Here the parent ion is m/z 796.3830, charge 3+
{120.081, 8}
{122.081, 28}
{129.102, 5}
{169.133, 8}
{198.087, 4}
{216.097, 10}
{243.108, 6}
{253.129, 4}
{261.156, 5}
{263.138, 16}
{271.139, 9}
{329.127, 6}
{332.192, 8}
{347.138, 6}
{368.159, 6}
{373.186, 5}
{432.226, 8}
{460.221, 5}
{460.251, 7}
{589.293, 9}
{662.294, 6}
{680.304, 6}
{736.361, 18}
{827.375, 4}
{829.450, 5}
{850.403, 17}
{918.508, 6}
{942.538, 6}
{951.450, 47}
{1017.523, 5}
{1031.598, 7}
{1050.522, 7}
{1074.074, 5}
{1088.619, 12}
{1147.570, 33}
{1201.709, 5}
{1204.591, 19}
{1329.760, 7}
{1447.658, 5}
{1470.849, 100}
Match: AGSMIGYFLNEGPVTNFEQANK, probability 99%
Theoretical neutral mass: 2386.1263 Da
Mass error: +0.3 ppm
Matched intensity: 51%
Neutral mass: 2386.127 Da
Residues whose order the peaks leave open: A1-S3, G6-Y7, L9-E11, N21-K22
Fragment ions: 120.08: immonium F; 129.10: y1-H2O; 198.09: b3-H2O; 216.10: b3; 261.16: y2; 329.13: b4-H2O; 332.19: y3; 347.14: b4; 368.16: internal-GYF; 432.23: a5; 460.22: b5; 460.25: y4; 589.29: y5; 662.29: b7-H2O; 680.30: b7; 736.36: y6; 827.38: b8; 850.40: y7; 951.45: y8; 1050.52: y9; 1147.57: y10; 1204.59: y11

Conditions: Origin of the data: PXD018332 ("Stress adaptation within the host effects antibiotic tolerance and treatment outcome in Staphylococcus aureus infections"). Organism(s): Staphylococcus aureus. Recorded for this sample: extract: insoluble protein fraction, trypsin digest. Digested with trypsin. Which instrument? Q Exactive.